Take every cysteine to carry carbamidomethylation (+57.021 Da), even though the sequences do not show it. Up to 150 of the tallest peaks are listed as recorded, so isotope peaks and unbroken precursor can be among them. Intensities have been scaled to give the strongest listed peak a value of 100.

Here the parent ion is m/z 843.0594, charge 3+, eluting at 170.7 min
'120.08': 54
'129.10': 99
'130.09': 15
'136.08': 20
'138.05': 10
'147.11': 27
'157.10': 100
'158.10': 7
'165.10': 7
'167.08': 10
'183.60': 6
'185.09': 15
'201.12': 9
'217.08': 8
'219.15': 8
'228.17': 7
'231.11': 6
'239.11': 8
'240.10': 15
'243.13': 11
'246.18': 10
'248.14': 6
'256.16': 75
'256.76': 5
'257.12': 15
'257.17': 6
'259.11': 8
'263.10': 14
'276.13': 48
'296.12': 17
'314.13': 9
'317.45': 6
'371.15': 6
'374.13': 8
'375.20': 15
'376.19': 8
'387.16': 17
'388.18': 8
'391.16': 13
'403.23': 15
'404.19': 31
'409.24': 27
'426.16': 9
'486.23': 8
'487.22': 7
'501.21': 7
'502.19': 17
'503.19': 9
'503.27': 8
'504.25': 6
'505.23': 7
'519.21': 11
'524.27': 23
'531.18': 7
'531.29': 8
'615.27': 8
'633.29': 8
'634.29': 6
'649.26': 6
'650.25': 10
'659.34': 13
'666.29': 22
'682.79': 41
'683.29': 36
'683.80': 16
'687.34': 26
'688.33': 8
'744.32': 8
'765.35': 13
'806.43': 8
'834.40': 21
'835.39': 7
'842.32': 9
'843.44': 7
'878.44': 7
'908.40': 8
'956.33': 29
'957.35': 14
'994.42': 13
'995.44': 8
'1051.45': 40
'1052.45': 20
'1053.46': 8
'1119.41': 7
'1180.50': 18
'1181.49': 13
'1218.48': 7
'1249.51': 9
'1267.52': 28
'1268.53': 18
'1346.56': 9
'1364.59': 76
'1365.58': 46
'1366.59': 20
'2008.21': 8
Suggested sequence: (carb)-LVFQQFDLEPSEGCFYDYVK (0.90)
Chemical formula: C117H163N25O36S
Theoretical neutral mass: 2526.1413 Da
Mass error: +5.9 ppm
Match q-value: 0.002
Residues whose order the peaks leave open: D7-E9
Marked peaks: 147.11 (y1); 246.18 (y2); 409.24 (y3); 524.27 (y4); 687.34 (y5); 834.40 (y6); 994.42 (y7); 1051.45 (y8); 1180.50 (y9); 1267.52 (y10); 1364.59 (y11); 682.79 (y11 2+); 157.10 (b1); 256.16 (b2); 403.23 (b3); 531.29 (b4); 659.34 (b5); 806.43 (b6); 130.09 (y1-NH3); 1249.51 (y10-H2O); 1346.56 (y11-H2O); 129.10 (a1); 228.17 (a2); 167.08 (internal PS-H2O); 185.09 (internal PS); 217.08 (internal SE); 243.13 (internal LE); 248.14 (internal FQ-CO); 257.12 (internal QQ); 263.10 (internal FD); 276.13 (internal FQ); 296.12 (internal EPS-H2O); 314.13 (internal EPS); 371.15 (internal PSEG); 375.20 (internal VFQ); 391.16 (internal QFD); 426.16 (internal FYD); 505.23 (internal FDLE); 519.21 (internal QQFD); 120.08 (imm(F)); 136.08 (imm(Y)); 158.10 (b1 iso1); 257.17 (b2 iso1); 683.29 (y11 2+ iso1); 683.80 (y11 2+ iso2); 1052.45 (y8 iso1); 1053.46 (y8 iso2)

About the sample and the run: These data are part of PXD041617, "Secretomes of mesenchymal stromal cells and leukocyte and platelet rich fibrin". The biological source of the sample is Homo sapiens. The study compares the secreted proteome of human bone marrow mesenchymal stromal cells with that of leukocyte- and platelet-rich fibrin, an established growth-factor therapy, in the context of wound healing and regeneration. Conditioned media from three donors per group were analysed by label-free quantitative proteomics, with an additional pooled sample per group. Sample details: material: L-PRF conditioned medium; extract: conditioned medium, 3 kDa ultrafiltration. Digestion was done with trypsin. For these measurements the instrument was LTQ Orbitrap Elite and fragmentation was done by HCD.